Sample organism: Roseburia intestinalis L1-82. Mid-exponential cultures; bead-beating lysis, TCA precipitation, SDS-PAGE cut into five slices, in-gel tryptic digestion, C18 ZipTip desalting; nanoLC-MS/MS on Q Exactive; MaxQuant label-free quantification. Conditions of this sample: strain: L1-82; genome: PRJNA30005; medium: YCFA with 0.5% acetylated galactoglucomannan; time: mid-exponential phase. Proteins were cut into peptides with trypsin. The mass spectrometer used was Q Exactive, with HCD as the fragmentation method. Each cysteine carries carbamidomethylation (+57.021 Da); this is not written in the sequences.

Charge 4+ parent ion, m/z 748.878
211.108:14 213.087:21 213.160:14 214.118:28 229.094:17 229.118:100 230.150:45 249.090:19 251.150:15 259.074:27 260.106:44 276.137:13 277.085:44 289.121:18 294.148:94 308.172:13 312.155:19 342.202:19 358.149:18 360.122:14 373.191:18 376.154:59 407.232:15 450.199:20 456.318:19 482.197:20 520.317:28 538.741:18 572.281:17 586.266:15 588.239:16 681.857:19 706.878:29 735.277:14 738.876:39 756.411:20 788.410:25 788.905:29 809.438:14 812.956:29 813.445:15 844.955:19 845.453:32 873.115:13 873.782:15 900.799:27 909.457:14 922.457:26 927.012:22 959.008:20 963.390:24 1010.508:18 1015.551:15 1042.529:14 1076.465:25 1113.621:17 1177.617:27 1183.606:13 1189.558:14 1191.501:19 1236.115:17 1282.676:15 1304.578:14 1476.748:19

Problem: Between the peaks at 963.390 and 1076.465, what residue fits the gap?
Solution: Observed difference: 113.075. Matching residue: leucine or isoleucine (L/I). Residue mass: 113.084.

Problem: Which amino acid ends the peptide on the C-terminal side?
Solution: Residue: lysine (K).

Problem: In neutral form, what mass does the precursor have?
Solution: 2991.483 Da = 4 × (m/z − 1.00728).

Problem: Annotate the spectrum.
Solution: y2 +M[+15.9949]K = 294.148; y3 +L = 407.232; y4 +L = 520.317; y10 = 1177.617; y12^2 +NA = 681.857; y13 +N = 1476.748; y13^2 = 738.876; y14^2 +V = 788.410; y15^2 +L = 844.955; y17^2 +DI = 959.008; y18^2 +L = 1015.551; y23^3 = 873.115; b2 +DI = 229.118; b3 +M[+15.9949] = 376.154; b8 = 963.390; b8^2 = 482.197; b9 +L = 1076.465; b9^2 = 538.741; b10 +D = 1191.501; b11 +I = 1304.578; y2-CH4SO = 230.150; y2-H2O = 276.137; y4-CH4SO = 456.318; y10-CH4SO = 1113.621; y13-CH4SO^2 = 706.878; y14-CH4SO^2 = 756.411; y15-CH4SO^2 = 812.956; y17-CH4SO^2 = 927.012; b2-H2O = 211.108; b3-CH4SO = 312.155; b5-H2O = 588.239; LV internal = 213.160; VN internal = 214.118; NN internal = 229.094; M[+15.9949]E-CO internal = 249.090; HL internal = 251.150; M[+15.9949]E-H2O internal = 259.074; M[+15.9949]E internal = 277.085; GHL internal = 308.172; LDI internal = 342.202; YGH internal = 358.149; y14^2+i = 788.905; y15^2+i = 845.453

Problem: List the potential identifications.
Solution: DIM[+15.9949]ETYGHLDILVNNAGITRDDLLM[+15.9949]K (very strong, 99%)

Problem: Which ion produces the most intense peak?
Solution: Identity of m/z 229.118: b2 - the first 2 residues (DI), charge 1+.

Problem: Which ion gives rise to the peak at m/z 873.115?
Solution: The signal at m/z 873.115 is annotated y23^3: the last 23 residues (ETYGHLDILVNNAGITRDDLLMK), charge 3+.

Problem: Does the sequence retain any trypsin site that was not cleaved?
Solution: The missed-cleavage count is 1, with no cut after R20.